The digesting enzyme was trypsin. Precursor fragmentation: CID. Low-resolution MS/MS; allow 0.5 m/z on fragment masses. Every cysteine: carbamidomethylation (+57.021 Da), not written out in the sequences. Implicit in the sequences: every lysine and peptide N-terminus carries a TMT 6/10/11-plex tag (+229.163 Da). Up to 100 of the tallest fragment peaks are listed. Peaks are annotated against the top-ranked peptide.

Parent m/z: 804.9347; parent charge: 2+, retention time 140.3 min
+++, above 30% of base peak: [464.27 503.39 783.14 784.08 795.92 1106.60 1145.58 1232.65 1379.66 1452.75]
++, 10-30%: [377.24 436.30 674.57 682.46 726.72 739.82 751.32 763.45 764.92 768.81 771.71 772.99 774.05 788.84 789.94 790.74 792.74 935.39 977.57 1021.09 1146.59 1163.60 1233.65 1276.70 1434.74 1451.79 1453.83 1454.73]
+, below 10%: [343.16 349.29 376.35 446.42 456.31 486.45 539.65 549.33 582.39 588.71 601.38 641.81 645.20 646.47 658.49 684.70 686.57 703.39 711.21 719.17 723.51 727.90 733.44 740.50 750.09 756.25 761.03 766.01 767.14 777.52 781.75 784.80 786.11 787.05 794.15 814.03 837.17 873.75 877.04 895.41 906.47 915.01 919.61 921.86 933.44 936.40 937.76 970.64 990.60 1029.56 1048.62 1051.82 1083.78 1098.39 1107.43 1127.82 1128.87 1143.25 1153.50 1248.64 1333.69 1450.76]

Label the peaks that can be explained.
503.39 y5; 703.39 y7 +AE; 935.39 y9 +MT; 1048.62 y10 +L; 1145.58 y11 +P; 1232.65 y12 +S; 377.24 b1 +F; 464.27 b2 +S; 674.57 b4 +PL; 906.47 b6 +MT; 977.57 b7 +A; 1106.60 b8 +E; 1163.60 b9 +G; 1276.70 b10 +L; 1333.69 b11 +G; 1434.74 b12 +T; 349.29 a1; 436.30 a2; 646.47 a4; 777.52 a5; 795.92 parent-H2O(2+); 936.40 y9 M+1; 1107.43 b8 M+1; 1146.59 y11 M+1; 1233.65 y12 M+1

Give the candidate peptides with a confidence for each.
FSPLMTAEGLGTR
Confidence: very strong, 99%
Lower-ranked matches: nothing close

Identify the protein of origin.
Pyridoxal-dependent decarboxylase domain-containing protein 1 (Pdxdc1, Q99K01), residues 459 to 471.